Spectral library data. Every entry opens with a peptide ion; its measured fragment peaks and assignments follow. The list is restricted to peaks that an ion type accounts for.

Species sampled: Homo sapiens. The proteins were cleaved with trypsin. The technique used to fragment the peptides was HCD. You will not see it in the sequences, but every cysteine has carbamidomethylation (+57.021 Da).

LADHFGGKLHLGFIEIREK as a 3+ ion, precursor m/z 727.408
(110.07,34) (Imm-H);
(129.10,24) (y_1-H2O);
(157.13,21) (a_2);
(185.13,9) (b_2);
(225.10,24) (internal-DH-CO);
(251.15,14) (internal-LH);
(253.09,21) (internal-DH);
(324.13,7) (internal-ADH);
(409.22,27) (a_4);
(437.21,30) (b_4);
(538.79,47) (b_10++);
(545.34,26) (y_4);
(556.29,18) (a_5);
(584.29,27) (b_5);
(595.33,57) (b_11++);
(621.36,22) (y_10++);
(623.84,14) (b_12++);
(627.69,27) (y_16+++);
(628.02,50) (y_16+++ 13C);
(666.03,26) (y_17+++);
(674.39,17) (y_5);
(689.71,23) (y_18+++);
(697.38,14) (b_13++);
(721.73,26) (p-NH3+++);
(787.47,25) (y_6);
(798.97,49) (y_14++);
(818.43,19) (b_15++);
(872.50,36) (y_15++);
(873.01,53) (y_15++ 13C);
(921.50,16) (b_9-H2O);
(934.54,8) (y_7);
(941.04,7) (y_16++);
(991.56,100) (y_8);
(1104.65,48) (y_9);
(1241.71,15) (y_10)
Confidence: near certain

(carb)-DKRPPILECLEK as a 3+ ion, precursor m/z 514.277
(129.10,51) (y_1-H2O);
(130.09,30) (y_1-NH3);
(131.05,15) (a_1);
(133.04,7) (Imm-C(cam));
(147.11,48) (y_1);
(159.04,13) (b_1);
(258.14,21) (y_2-H2O);
(276.16,16) (y_2);
(389.24,12) (y_3);
(403.17,21) (internal-LEC);
(461.60,8) (y_11+++);
(464.30,8) (internal-RPPI);
(549.27,36) (y_4);
(627.84,17) (y_10++);
(660.30,12) (y_5-H2O);
(678.31,66) (y_5);
(691.89,7) (y_11++);
(750.43,12) (b_6);
(791.40,100) (y_6);
(904.48,10) (y_7)
Confidence: near certain